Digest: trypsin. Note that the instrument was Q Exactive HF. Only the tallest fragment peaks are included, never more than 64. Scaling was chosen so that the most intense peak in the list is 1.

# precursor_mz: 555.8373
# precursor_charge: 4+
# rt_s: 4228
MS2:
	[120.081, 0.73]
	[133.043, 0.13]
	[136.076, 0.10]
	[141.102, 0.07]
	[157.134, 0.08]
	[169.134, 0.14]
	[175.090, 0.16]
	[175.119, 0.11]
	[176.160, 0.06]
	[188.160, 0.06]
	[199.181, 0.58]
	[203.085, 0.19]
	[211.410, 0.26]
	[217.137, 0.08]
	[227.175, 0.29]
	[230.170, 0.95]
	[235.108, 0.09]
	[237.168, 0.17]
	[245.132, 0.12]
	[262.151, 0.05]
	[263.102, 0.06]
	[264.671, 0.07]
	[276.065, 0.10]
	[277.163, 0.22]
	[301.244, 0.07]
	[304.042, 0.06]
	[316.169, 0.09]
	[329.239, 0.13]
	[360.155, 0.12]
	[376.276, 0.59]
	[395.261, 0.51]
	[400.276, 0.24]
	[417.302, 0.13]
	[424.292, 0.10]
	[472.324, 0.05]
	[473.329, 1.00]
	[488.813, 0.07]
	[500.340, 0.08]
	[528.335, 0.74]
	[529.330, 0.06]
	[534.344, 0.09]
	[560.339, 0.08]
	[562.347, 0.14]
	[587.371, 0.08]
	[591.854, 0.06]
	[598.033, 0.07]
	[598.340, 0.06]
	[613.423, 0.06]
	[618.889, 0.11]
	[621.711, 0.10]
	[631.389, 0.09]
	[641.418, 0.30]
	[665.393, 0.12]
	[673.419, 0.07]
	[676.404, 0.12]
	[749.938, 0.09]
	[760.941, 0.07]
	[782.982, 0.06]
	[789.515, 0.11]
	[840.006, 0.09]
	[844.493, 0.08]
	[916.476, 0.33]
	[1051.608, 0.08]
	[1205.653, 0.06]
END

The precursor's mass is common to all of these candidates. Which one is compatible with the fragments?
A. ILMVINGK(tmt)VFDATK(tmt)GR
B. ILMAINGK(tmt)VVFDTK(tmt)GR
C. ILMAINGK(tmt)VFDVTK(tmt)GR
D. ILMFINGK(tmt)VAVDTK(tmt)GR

C
b and y ions with a match: 4 for A, 9 for B, 11 for C and 4 for D.

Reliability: 0.99
Labelled peaks:
  120.081 immonium F
  175.119 y1
  199.181 a2
  227.175 b2
  230.170 tag ion
  316.169 LMA internal
  395.261 y5++
  529.330 NGK(tmt) internal
  560.339 y11+++
  598.033 y12+++
  621.711 y13+++
  665.393 y14+++
  673.419 y4-NH3
  782.982 y10++
  789.515 y5
  840.006 y11++
  1051.608 y7